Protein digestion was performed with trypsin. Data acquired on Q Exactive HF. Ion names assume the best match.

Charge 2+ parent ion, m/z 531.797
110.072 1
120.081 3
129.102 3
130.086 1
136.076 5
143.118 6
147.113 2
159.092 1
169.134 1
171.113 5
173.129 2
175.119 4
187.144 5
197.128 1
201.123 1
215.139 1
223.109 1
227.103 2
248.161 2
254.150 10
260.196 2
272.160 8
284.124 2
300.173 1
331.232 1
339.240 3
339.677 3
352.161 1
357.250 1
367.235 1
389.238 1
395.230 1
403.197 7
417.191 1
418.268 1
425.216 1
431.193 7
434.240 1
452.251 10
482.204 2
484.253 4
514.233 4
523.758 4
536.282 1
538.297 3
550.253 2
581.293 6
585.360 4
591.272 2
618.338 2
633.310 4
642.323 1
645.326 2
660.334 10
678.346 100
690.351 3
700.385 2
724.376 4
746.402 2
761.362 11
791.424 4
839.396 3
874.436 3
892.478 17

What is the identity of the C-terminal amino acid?
Lysine, written K.

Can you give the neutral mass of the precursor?
With 1.00728 as the proton mass, (m/z − 1.00728) × 2 = 1061.579 Da.

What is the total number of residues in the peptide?
It contains 10 residues.

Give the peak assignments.
y1: 147.113
y2: 248.161
y3: 395.230
y4: 452.251
y5: 581.293
y6: 678.346
y6^2+: 339.677
y7: 791.424
y8: 892.478
b2: 171.113
b3: 272.160
y1-18: 129.102
y1-17: 130.086
y4-18: 434.240
y6-18: 660.334
b3-18: 254.150
b4-18: 367.235
a2: 143.118
internal-VT-28: 173.129
internal-TI-28: 187.144
internal-TI-18: 197.128
internal-VT: 201.123
internal-TI: 215.139
internal-PE: 227.103
internal-PEG: 284.124
internal-PEGF: 431.193
immonium F: 120.081

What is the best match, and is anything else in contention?
AVTIPEGFTK
Match probability: 0.99

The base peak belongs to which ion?
m/z 678.346 is identified as y6, representing the last 6 residues (PEGFTK), charge 1+.

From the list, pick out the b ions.
b2 and b3.